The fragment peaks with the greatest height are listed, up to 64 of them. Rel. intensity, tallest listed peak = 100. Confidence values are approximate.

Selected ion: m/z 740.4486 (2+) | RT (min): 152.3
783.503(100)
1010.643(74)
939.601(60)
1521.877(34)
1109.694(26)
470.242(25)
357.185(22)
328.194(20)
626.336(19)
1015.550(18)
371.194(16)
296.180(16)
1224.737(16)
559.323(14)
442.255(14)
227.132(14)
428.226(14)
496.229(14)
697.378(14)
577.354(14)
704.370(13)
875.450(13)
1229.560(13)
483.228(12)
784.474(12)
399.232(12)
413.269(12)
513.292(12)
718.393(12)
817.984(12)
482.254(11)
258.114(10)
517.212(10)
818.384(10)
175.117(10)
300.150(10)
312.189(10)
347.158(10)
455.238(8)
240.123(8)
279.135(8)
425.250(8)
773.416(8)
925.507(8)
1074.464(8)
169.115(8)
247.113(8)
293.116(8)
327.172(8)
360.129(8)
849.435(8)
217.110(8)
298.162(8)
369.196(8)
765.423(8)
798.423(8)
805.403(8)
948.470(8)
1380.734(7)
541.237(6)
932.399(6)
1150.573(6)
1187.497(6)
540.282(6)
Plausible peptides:
1. LAADVAGVPTIILAR	very likely, 90%
Chemical formula: C67H118N18O19; Monoisotopic mass: 1478.8821 Da; Share of listed intensity explained: 34%; Cleavages seen: 6 of 14; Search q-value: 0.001; Measured neutral mass: 1478.883 Da
Peaks accounted for:
- y1, 175.117
- y7, 783.503
- y9, 939.601
- y10, 1010.643
- y11, 1109.694
- y12, 1224.737
- b4, 371.194
- b8, 697.378
- int(PTI), 312.189

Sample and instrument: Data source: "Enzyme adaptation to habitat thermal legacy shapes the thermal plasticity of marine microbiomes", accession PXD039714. Native proteomes of marine sediment microbial communities from sites along a latitudinal temperature gradient were analysed by shotgun proteomics. The study asks whether enzyme thermal adaptation to habitat temperature (mean annual temperature and variability) explains microbiome thermal plasticity. Peptides were generated by digestion with trypsin. Tandem mass spectra were obtained on TripleTOF 5600.